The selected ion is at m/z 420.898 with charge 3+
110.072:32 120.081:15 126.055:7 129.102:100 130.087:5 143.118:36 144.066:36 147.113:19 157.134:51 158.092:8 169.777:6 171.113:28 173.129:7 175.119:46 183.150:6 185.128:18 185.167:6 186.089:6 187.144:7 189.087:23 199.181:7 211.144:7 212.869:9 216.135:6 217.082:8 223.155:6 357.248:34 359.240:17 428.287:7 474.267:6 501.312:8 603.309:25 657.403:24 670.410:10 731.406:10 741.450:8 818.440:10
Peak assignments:
  175.119 y1 +R
  359.240 y3 +AL
  474.267 y4 +D
  603.309 y5 +E
  731.406 y6 +K
  818.440 y7 +S
  217.082 b2 +DT
  158.092 y1-NH3
  189.087 a2
Call: DTILSKEDALR, probability 0.80; alternatively DTIVTKEDALR, probability 0.15
The evidence is split between these peptides.
Precursor neutral mass: 1259.672 Da

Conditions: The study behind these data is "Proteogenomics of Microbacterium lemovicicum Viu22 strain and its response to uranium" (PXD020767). Sample species: Microbacterium sp. LEw-1055. Conditions of this sample: strain: Viu22. The protease used was trypsin. Acquisition instrument: Q Exactive HF.